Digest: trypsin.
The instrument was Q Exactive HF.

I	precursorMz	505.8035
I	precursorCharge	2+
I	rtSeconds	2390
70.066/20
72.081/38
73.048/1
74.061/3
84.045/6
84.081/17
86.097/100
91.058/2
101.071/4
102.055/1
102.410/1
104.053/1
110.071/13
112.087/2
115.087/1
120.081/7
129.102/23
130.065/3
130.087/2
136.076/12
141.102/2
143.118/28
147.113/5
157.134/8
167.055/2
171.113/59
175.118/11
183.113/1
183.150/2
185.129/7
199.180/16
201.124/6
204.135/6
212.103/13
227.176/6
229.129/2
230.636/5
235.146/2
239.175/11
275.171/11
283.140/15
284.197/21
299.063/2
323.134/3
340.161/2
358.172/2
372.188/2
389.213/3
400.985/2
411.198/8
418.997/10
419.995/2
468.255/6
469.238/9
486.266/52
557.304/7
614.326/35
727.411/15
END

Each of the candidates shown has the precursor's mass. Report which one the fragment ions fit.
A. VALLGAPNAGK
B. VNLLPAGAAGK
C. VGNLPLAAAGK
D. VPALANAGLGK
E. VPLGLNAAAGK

Option A.

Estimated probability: 0.99
Ions assigned: {"Imm-L/I": 86.097, "b2": 171.113, "y5": 486.266, "Imm-V": 72.081, "y7": 614.326, "a2": 143.118, "y1-H2O": 129.102, "b3": 284.197, "Imm-P": 70.066, "Imm-K-NH3": 84.081, "int. LL-CO": 199.180, "y8": 727.411, "int. APN": 283.140, "int. PN": 212.103, "y3": 275.171, "y5-NH3": 469.238, "int. AL-CO": 157.134, "int. AL": 185.129, "y6": 557.304, "y2": 204.135, "int. LL": 227.176, "y1": 147.113, "y4": 389.213, "y1-NH3": 130.087, "int. GAPN": 340.161, "y4-NH3": 372.188}